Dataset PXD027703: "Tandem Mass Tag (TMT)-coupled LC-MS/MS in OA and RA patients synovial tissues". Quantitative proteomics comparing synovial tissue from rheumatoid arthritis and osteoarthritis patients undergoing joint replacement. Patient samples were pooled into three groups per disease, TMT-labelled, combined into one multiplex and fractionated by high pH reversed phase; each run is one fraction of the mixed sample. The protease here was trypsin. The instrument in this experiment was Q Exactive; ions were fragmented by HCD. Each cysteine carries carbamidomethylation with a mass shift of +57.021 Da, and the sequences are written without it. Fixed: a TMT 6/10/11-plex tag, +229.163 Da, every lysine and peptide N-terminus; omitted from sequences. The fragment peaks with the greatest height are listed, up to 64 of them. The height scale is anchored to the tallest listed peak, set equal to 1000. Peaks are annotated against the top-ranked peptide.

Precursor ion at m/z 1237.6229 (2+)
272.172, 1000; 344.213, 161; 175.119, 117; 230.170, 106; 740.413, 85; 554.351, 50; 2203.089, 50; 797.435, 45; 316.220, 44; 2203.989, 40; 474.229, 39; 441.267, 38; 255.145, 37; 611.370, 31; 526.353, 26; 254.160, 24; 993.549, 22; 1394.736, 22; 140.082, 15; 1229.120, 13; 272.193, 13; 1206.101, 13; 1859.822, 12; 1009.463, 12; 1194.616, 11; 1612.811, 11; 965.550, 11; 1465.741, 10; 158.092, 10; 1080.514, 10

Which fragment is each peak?
ion	m/z
y1 +R	175.119
y2 +P	272.172
y9	1009.463
b1 +N	344.213
b2 +P	441.267
b3 +L	554.351
b4 +G	611.370
b5 +E	740.413
b6 +G	797.435
b8 +PV	993.549
b10 +SN	1194.616
b12 +TV	1394.736
b20	2203.089
y1-NH3	158.092
y2-H2O	254.160
y2-NH3	255.145
a1	316.220
a3	526.353
p-NH3++	1229.120
tag ion	230.170

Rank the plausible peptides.
1) NPLGEGPVSNTVAFSTESADPR (prob. 99%)

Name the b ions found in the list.
b1, b2, b3, b4, b5, b6, b8, b10, b12 and b20.

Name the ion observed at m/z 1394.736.
The identity of the m/z 1394.736 peak is b12: the first 12 residues (NPLGEGPVSNTV), charge 1+.

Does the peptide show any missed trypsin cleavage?
None were missed.

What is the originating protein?
Target of Nesh-SH3 (ABI3BP, Q7Z7G0), residues 908 to 929.